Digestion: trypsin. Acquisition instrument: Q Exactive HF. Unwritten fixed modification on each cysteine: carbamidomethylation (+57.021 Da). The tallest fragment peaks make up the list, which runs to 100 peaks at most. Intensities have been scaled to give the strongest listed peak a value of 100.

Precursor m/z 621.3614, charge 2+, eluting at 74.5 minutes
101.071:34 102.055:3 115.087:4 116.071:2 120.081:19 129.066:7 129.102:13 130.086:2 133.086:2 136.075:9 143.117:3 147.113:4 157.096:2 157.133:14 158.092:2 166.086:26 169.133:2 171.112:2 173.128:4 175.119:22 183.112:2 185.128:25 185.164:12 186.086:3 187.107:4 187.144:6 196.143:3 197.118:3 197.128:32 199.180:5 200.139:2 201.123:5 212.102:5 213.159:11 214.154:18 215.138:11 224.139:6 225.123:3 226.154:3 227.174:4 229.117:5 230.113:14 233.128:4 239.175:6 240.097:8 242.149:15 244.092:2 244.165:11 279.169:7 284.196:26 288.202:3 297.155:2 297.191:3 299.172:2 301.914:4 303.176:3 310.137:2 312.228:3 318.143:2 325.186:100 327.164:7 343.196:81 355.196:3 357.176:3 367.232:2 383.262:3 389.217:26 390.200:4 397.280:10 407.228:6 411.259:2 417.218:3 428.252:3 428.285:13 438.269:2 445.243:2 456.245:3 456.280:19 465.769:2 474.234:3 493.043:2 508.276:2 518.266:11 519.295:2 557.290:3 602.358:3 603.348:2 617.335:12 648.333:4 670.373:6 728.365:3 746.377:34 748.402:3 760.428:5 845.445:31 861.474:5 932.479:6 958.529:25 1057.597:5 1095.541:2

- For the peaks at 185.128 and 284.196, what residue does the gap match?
  The residue matching the gap of 99.068 is valine (V), residue mass 99.068.

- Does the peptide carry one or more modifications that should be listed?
  None.

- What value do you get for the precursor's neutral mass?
  The calculation (m/z − 1.00728) × 2 returns 1240.708 Da.

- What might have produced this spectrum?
  ALVLVEVTNQR 0.99

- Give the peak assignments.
  175.119 = y1, 303.176 = y2, 417.218 = y3, 518.266 = y4, 617.335 = y5, 746.377 = y6, 845.445 = y7, 958.529 = y8, 1057.597 = y9, 185.128 = b2, 284.196 = b3, 397.280 = b4, 158.092 = y1-17, 728.365 = y6-18, 157.133 = a2, 312.228 = int(VLV), 101.071 = imm(Q), 102.055 = imm(E)

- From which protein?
  Uncharacterized protein (AWC38_SpisGene1473, A0A2B4SXP7), residues 2634 to 2644; number of other genes with the same peptide: 1.

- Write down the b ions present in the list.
  b2, b3 and b4.